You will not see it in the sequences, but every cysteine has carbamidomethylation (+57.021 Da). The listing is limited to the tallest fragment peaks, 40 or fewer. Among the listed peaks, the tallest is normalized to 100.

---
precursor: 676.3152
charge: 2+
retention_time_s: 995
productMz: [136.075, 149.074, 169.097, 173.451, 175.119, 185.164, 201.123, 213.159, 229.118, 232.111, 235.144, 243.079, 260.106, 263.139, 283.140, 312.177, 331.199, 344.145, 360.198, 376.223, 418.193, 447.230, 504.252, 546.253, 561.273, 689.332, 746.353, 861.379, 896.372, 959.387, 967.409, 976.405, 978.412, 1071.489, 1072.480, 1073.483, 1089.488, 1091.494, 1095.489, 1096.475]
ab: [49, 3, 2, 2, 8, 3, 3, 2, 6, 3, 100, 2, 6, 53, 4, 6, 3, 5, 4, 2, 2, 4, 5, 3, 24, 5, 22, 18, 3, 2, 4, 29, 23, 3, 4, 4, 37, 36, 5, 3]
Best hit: YVLDN(deam)GQGGSGQR, 0.99
Modifications: deamidation on N5 | Theoretical neutral mass: 1350.6164 Da | Mass error: -0.4 ppm | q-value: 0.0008 | Organism: Escherichia coli | Measured neutral mass: 1350.616 Da
What each peak is: 175.119 -> y1, 360.198 -> y3, 447.230 -> y4, 504.252 -> y5, 561.273 -> y6, 689.332 -> y7, 746.353 -> y8, 861.379 -> y9, 976.405 -> y10, 1089.488 -> y11, 263.139 -> b2, 376.223 -> b3, 959.387 -> y10-NH3, 1071.489 -> y11-H2O, 235.144 -> a2, 185.164 -> internal VL-CO, 201.123 -> internal LD-CO, 213.159 -> internal VL, 229.118 -> internal LD, 344.145 -> internal LDN(deam), 136.075 -> immonium Y

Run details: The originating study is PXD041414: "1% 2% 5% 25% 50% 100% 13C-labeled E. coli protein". The sample was sourced from Escherichia coli. Escherichia coli was grown in M9 medium with glucose at several 13C atom abundances (natural abundance up to 99%) to provide partially labelled proteomes for developing and testing Aerith, a software tool that simulates and visualises isotopic envelopes of labelled peptides and metabolites. A few 50% runs were re-acquired with different precursor isolation windows. Sample conditions: material: cells; medium: M9 minimal medium with glucose; extract: TCA-acetone protein extract, FASP tryptic digest; treatment: 13C-glucose labelling; dose: 5% 13C atom abundance. The proteins underwent trypsin digestion. MS2 spectra: HCD, acquired on Orbitrap Fusion.